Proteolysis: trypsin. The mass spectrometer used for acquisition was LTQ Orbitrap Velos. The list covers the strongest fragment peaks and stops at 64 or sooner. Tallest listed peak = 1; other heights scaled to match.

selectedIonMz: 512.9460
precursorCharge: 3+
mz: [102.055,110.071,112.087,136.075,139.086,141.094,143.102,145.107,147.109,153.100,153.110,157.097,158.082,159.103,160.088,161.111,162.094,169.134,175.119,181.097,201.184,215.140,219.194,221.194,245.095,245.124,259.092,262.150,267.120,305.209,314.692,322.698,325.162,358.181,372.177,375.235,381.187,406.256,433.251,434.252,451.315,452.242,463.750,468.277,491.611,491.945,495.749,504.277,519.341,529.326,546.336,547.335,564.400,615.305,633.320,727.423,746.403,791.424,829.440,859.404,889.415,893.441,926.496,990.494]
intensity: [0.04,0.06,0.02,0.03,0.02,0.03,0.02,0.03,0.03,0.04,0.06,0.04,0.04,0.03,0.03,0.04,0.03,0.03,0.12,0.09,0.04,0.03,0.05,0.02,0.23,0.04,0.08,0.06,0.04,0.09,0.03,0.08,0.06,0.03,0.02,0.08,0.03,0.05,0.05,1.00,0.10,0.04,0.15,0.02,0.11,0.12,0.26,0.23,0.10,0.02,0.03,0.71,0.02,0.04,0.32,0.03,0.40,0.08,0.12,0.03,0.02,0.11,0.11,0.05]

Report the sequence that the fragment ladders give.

The precursor appears at m/z 512.9460 with charge 3+; its neutral mass is 1535.816 Da.

With water plus a proton (19.018) as the starting point, the y ladder from the C-terminus reads:
y1 175.119: +156.101 = R
y2 262.150: +87.031 = S
y3 375.235: +113.085 = L/I
y4 504.277: +129.042 = E
y5 633.320: +129.043 = E
y6 746.403: +113.083 = L/I
y7 893.441: +147.038 = M(+15.99)
y8 990.494: +97.053 = P
Interval from the last y ion to the full peptide (MH+): 546.33 = a gap consistent with E + L/I, after taking off the terminal +304.21

b ions read from the N-terminal end; the starting point is a proton (1.007):
b1 434.252: +433.245 = E with the terminal +304.21
b2 547.335: +113.083 = L/I
b4 791.424: +244.089 = a gap consistent with D + E, or M(+15.99) + P

Result: (itraq8)-EIPM(ox)LEEISR, 1535.817 Da (calculated). Telling L from I takes more than these masses.

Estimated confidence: confident, 99%
Peaks accounted for: {"102.055": "immonium E", "112.087": "immonium R-NH3", "175.119": "y1", "245.095": "int(PM(ox))", "245.124": "y2-NH3", "259.092": "int(EE)", "262.150": "y2", "358.181": "int(IPM(ox))", "372.177": "int(LEE)", "375.235": "y3", "406.256": "a1", "434.252": "b1", "463.750": "y8-CH4SO^2+", "491.611": "p-CH4SO^3+", "491.945": "p-CH4SO^3+ iso1", "495.749": "y8^2+", "504.277": "y4", "519.341": "a2", "529.326": "b2-H2O", "547.335": "b2", "615.305": "y5-H2O", "633.320": "y5", "727.423": "b4-CH4SO", "746.403": "y6", "791.424": "b4", "829.440": "y7-CH4SO", "893.441": "y7", "926.496": "y8-CH4SO", "990.494": "y8"}